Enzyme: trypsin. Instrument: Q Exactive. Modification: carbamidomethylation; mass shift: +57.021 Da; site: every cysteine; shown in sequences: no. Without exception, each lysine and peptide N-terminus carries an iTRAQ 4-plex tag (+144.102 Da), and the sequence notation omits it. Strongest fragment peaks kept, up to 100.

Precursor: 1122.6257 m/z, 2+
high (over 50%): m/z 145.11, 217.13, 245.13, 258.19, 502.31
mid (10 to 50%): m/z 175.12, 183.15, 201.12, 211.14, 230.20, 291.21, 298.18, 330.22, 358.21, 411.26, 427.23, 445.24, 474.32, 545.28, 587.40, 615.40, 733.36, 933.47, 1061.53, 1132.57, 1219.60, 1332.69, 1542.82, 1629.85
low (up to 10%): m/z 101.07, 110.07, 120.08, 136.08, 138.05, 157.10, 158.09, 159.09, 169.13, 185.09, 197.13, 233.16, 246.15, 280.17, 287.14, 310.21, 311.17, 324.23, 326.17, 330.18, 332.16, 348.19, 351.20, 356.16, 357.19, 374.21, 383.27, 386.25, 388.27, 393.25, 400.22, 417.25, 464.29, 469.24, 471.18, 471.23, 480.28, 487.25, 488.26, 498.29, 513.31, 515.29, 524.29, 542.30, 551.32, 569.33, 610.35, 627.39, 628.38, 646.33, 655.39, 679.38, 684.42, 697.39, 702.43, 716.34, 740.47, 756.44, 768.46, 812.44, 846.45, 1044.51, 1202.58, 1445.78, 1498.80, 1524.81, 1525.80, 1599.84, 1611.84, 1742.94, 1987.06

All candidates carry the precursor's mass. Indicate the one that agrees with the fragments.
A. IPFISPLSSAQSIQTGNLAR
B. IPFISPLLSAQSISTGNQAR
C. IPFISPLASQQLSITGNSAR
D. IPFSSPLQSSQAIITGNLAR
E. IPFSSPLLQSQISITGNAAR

B, peptide IPFISPLLSAQSISTGNQAR.

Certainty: near certain, 99%
Labelled peaks:
  175.12 y1
  246.15 y2
  374.21 y3
  488.26 y4
  545.28 y5
  646.33 y6
  733.36 y7
  846.45 y8
  933.47 y9
  1061.53 y10
  1132.57 y11
  1219.60 y12
  1332.69 y13
  1445.78 y14
  1542.82 y15
  1629.85 y16
  1742.94 y17
  1987.06 y19
  258.19 b1
  502.31 b3
  615.40 b4
  702.43 b5
  158.09 y1-NH3
  357.19 y3-NH3
  471.23 y4-NH3
  716.34 y7-NH3
  1044.51 y10-NH3
  1202.58 y12-NH3
  1524.81 y15-H2O
  1525.80 y15-NH3
  1611.84 y16-H2O
  684.42 b5-H2O
  230.20 a1
  474.32 a3
  587.40 a4
  157.10 int(SP-CO)
  183.15 int(PL-CO)
  185.09 int(SP)
  201.12 int(IS)
  211.14 int(PL)
  217.13 int(PF-CO)
  245.13 int(PF)
  280.17 int(ISP-H2O)
  287.14 int(SAQ)
  298.18 int(ISP)
  324.23 int(PLL)
  330.18 int(FIS-H2O)
  348.19 int(FIS)
  358.21 int(PFI)
  400.22 int(LSAQ)
  411.26 int(ISPL)
  445.24 int(PFIS)
  542.30 int(PFISP)
  610.35 int(PLLSAQ)
  655.39 int(PFISPL)
  101.07 Imm-Q
  120.08 Imm-F
  145.11 cleaved tag